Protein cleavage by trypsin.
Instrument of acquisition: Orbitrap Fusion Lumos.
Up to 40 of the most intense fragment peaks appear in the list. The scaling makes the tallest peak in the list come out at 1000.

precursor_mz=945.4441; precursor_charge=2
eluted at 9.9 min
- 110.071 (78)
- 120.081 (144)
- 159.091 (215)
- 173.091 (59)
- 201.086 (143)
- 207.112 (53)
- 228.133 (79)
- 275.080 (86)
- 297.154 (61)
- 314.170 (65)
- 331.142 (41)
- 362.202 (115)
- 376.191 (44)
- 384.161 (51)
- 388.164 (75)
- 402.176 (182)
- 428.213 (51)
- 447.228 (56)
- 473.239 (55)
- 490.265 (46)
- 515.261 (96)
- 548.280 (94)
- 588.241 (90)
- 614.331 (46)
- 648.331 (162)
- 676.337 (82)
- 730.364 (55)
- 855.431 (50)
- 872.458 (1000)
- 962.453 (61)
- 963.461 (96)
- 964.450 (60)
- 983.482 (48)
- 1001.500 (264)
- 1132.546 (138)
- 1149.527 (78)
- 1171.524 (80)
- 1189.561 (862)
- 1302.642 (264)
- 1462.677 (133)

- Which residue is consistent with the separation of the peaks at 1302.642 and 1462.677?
  The interval measures 160.035 and matches cysteine (C) with carbamidomethylation, residue mass 160.031.

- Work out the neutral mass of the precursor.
  1888.874 Da, where the mass equals 2 times (m/z − 1.00728).

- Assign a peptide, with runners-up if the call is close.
  AELNC(cam)LGMEPVQTANSR
Probability: 99%

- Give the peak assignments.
  * 872.458 = y8+
* 1189.561 = y11+
* 1001.500 = y9+
* 1302.642 = y12+
* 201.086 = b2+
* 1132.546 = y10+
* 1462.677 = y13+
* 548.280 = y5+
* 588.241 = b5+
* 275.080 = int. NC(cam)
* 676.337 = y6+
* 228.133 = int. LN
* 388.164 = int. LNC(cam)
* 314.170 = b3+
* 173.091 = a2+
* 447.228 = y4+
* 428.213 = b4+
* 855.431 = y8-NH3+
* 983.482 = y9-H2O+
* 376.191 = y3+
* 331.142 = int. C(cam)LG

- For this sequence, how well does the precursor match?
  The calculated m/z is 945.4458, so the error is -1.8 ppm.